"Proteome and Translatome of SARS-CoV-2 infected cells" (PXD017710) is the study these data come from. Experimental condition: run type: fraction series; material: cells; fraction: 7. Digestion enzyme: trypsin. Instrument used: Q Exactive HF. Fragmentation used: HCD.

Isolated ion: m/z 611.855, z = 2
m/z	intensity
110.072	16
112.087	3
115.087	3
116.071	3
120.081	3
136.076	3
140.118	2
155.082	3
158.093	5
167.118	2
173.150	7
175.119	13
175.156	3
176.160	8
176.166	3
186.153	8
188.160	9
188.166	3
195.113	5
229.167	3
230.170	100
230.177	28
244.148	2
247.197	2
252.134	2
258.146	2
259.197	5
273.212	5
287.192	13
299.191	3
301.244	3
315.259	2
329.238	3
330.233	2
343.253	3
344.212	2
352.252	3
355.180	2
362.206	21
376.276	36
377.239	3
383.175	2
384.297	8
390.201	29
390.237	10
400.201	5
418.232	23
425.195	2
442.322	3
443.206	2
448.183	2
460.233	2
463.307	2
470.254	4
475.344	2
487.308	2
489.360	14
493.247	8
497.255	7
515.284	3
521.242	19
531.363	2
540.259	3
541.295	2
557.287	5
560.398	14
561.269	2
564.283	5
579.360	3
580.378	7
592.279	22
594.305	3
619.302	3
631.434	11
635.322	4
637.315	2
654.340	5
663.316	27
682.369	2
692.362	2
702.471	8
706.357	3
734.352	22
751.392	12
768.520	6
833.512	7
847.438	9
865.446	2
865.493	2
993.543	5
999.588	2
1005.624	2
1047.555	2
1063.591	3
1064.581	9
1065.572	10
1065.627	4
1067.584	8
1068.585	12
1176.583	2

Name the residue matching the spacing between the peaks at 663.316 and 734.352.
Spacing 71.036 -> alanine (A), residue mass 71.037.

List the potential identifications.
(+229.16)-C(+57.02)MAAALK(+229.16) (99%)

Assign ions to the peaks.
{"230.17": "cleaved tag", "376.28": "y1", "390.20": "b1", "663.32": "b4", "592.28": "b3", "734.35": "b5", "362.21": "a1", "521.24": "b2", "489.36": "y2", "560.40": "y3", "631.43": "y4", "847.44": "b6", "702.47": "y5", "493.25": "a2", "833.51": "y6", "564.28": "a3", "635.32": "a4", "706.36": "a5"}

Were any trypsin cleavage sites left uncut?
Missed cleavages: none.

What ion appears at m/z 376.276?
m/z 376.276, ion y1, the last residue (K), charge 1+.